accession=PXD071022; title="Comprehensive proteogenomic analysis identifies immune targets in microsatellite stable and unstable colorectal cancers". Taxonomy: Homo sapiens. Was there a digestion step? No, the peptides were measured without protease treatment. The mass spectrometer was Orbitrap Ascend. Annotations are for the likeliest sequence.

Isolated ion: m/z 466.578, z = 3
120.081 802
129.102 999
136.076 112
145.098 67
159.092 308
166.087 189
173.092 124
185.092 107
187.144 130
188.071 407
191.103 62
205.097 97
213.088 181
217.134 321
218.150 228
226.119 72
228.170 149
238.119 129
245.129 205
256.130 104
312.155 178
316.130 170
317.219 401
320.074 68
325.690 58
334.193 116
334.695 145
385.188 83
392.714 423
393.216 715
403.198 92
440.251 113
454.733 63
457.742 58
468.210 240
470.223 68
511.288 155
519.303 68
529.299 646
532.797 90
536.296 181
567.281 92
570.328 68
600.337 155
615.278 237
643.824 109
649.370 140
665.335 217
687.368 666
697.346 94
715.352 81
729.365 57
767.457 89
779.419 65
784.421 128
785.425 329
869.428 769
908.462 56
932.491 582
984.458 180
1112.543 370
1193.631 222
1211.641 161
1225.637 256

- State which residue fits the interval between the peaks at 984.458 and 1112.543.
  The peaks are 128.085 apart, matching lysine (K) with residue mass 128.095.

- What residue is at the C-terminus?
  Tryptophan [W].

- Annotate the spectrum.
  205.097 y1, 869.428 y6, 984.458 y7, 1112.543 y8, 1225.637 y9, 173.092 b2, 529.299 b5, 532.797 b9^2, 1193.631 b10, 316.130 y2-H2O, 511.288 b5-H2O, 145.098 a2, 536.296 internal IREH, 159.092 imm(W)

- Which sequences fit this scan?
  1. ATIKDIREHEW (almost certain, 99%)
Another precursor seems to contribute: FPSAPDVKA, 2+, precursor 466.25. Ions: 218.150 y2, 245.129 b2, 317.219 y3, 403.198 b4, 600.337 y6, 615.278 b6, 687.368 y7, 784.421 y8